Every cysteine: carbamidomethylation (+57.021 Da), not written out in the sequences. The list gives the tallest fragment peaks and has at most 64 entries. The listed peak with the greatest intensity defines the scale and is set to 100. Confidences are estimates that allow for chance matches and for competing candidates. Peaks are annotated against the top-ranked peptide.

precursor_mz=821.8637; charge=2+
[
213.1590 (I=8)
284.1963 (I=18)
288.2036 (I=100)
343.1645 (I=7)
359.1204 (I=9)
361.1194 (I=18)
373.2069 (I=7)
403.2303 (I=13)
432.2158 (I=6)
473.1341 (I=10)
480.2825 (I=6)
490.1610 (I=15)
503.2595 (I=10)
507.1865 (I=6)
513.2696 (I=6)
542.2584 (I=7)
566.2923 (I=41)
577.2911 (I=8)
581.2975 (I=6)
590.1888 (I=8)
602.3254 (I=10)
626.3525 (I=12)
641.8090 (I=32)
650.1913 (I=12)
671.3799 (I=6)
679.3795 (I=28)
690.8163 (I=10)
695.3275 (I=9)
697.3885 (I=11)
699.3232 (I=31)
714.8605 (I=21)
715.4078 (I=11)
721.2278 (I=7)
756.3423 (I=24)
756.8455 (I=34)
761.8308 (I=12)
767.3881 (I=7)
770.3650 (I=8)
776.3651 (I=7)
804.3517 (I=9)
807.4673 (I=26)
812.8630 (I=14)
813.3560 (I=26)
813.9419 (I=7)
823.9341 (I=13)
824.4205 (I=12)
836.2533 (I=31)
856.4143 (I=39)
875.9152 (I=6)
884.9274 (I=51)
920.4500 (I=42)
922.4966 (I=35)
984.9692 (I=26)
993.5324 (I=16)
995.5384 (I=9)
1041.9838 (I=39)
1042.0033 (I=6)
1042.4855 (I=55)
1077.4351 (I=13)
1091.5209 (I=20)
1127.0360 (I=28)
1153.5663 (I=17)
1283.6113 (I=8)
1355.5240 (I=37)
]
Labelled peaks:
| m/z | ion |
|---|---|
| 288.2036 | y2 +IR |
| 403.2303 | y3 +D |
| 566.2923 | y4 +Y |
| 679.3795 | y5 +I |
| 807.4673 | y6 +K |
| 922.4966 | y7 +D |
| 993.5324 | y8 +A |
| 1153.5663 | y9 +C |
| 577.2911 | y9(2+) |
| 641.8090 | y10(2+) +E |
| 699.3232 | y11(2+) +D |
| 756.3423 | y12(2+) +N |
| 361.1194 | b3 +MND |
| 490.1610 | b4 +E |
| 650.1913 | b5 +C |
| 721.2278 | b6 +A |
| 836.2533 | b7 +D |
| 1077.4351 | b9 +KI |
| 1355.5240 | b11 +YD |
| 690.8163 | y11-NH3(2+) |
| 473.1341 | b4-NH3 |
| 812.8630 | parent-H2O(2+) |
| 813.3560 | parent-NH3(2+) |
| 359.1204 | int. NDE |
| 756.8455 | y12(2+) 13C |
What it could be:
1. MNDECADKIYDIR, probability 99%
Elemental formula: C67H107N19O25S2
Error: +0.1 ppm
Explained intensity: 51%
Protein match: Uncharacterized protein (BJG266_LOCUS10020, A0A818QS67)
Precursor neutral mass: 1641.713 Da
Residues the ladder does not order: I12-R13

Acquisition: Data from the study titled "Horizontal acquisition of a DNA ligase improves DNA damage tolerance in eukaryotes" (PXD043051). This one is from Adineta vaga. Sample details: material: whole animal soluble protein extract. The sample was digested using trypsin. The instrument in this experiment was timsTOF Pro.